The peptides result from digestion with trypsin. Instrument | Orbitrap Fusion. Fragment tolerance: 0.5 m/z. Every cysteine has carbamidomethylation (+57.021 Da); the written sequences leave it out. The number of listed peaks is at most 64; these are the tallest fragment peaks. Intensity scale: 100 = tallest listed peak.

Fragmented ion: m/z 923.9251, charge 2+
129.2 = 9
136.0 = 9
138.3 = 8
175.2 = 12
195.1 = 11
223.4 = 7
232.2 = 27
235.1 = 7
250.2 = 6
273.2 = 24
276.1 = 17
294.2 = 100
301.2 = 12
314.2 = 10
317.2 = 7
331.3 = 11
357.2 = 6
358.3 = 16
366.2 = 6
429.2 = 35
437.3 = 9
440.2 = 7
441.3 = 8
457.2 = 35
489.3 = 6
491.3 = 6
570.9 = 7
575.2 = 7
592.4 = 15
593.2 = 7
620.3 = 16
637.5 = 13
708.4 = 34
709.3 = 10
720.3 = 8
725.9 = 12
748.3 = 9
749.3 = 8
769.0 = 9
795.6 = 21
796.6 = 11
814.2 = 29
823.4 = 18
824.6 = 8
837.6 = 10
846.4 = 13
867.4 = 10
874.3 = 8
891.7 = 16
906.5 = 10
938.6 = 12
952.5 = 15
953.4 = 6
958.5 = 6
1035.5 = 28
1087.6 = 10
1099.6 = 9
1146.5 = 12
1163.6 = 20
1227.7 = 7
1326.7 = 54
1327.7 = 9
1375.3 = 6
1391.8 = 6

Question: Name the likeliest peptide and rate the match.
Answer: VGHYYQM(ox)EDTYLVGR
Certainty: 0.99

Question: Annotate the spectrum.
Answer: 129.2 a2; 136.0 imm Y; 175.2 y1; 232.2 y2; 276.1 b3-H2O; 294.2 b3; 314.2 y3-NH3; 331.3 y3; 429.2 a4; 440.2 b4-NH3; 457.2 b4; 592.4 a5; 620.3 b5; 708.4 y6; 709.3 y6 isotope; 720.3 a6; 748.3 b6; 823.4 y7; 824.6 y7 isotope; 846.4 y13 2+; 867.4 a7; 952.5 y8; 953.4 y8 isotope; 1099.6 y9; 1227.7 y10

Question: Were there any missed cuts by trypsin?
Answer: No, none.

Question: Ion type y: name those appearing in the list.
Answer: y1, y2, y3, y6, y7, y8, y9, y10 and y13.

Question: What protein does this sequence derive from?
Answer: MaoC-like dehydratase (MSMEI_6572, I7FVN2), residues 14 to 28.

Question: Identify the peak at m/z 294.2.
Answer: The m/z 294.2 peak is b3, meaning the first 3 residues (VGH), charge 1+.